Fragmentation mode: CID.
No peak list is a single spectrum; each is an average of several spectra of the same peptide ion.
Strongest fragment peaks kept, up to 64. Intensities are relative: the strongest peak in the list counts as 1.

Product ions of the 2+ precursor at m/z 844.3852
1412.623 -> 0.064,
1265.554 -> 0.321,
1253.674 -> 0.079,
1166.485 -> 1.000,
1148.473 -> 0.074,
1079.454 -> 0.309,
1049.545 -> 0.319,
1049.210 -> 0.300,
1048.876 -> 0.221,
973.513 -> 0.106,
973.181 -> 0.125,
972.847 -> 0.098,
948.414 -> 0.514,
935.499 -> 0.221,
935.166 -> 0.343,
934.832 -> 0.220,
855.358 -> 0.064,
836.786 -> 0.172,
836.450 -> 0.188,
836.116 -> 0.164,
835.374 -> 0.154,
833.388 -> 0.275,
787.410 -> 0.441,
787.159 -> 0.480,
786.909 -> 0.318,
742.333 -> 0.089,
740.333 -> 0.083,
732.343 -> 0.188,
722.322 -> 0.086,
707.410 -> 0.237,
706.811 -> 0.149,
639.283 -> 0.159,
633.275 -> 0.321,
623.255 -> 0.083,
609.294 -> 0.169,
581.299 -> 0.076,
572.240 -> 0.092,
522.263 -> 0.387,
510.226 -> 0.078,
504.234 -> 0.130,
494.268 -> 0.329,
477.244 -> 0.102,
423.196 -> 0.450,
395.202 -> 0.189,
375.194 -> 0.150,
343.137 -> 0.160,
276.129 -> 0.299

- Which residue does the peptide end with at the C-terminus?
  Arginine (R)

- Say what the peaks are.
  y3 +AER (375.194), y4 +E (504.234), y5 +E (633.275), y6 +V (732.343), y7 +T (833.388), y8 +D (948.414), y9 +M (1079.454), y10 +S (1166.485), y11 +V (1265.554), y12 +F (1412.623), y12²⁺ (706.811), y13²⁺ +A (742.333), b3 +GFA (276.129), b4 +F (423.196), b5 +V (522.263), b6 +S (609.294), b7 +M (740.333), b8 +D (855.358), y10-H2O (1148.473), b7-H2O (722.322), a4 (395.202), a5 (494.268), a6 (581.299), p-H2O²⁺ (835.374)

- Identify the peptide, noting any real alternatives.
  GFAFVSMDTVEEAER, 99%

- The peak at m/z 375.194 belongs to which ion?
  The peak at m/z 375.194 comes from y3, that is, the last 3 residues (AER), charge 1+.

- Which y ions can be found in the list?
  y3, y4, y5, y6, y7, y8, y9, y10, y11, y12 and y13.

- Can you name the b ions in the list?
  b3, b4, b5, b6, b7 and b8.